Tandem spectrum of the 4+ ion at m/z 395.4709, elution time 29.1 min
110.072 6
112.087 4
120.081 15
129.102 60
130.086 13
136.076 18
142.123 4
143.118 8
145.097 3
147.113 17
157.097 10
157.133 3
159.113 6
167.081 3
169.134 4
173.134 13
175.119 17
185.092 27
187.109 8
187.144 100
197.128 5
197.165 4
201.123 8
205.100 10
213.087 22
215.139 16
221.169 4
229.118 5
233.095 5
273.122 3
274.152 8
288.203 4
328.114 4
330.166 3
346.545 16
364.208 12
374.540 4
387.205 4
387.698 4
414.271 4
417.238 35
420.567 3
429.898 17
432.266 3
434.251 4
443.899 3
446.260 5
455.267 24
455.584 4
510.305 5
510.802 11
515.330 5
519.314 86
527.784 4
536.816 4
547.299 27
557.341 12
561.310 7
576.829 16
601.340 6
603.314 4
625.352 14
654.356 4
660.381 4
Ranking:
1. TLDPDPAIRRPAEK (fairly high)
Mods: none | Calculated mass: 1577.8526 Da | Intensity explained: 60% | Protein's organism: Homo sapiens | Order not fixed by the main ion series: T1-L2, P6-E13
Peak assignments:
112.087 → imm R-NH3
129.102 → y1-H2O
130.086 → y1-NH3
147.113 → y1
185.092 → int DP-CO
187.144 → a2
197.128 → b2-H2O
201.123 → int LD-CO
213.087 → int DP
215.139 → b2
229.118 → int LD
328.114 → int DPD
330.166 → b3
346.545 → y9^3
417.238 → y11^3
455.584 → y12^3
510.305 → y9-H2O^2
510.802 → y9-NH3^2
519.314 → y9^2
576.829 → y10^2
625.352 → y11^2

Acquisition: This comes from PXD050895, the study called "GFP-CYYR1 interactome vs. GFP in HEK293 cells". The sample originates from Homo sapiens. Enzymatic digestion was performed using trypsin. Instrument used: Q Exactive HF-X. Fragmentation used: HCD.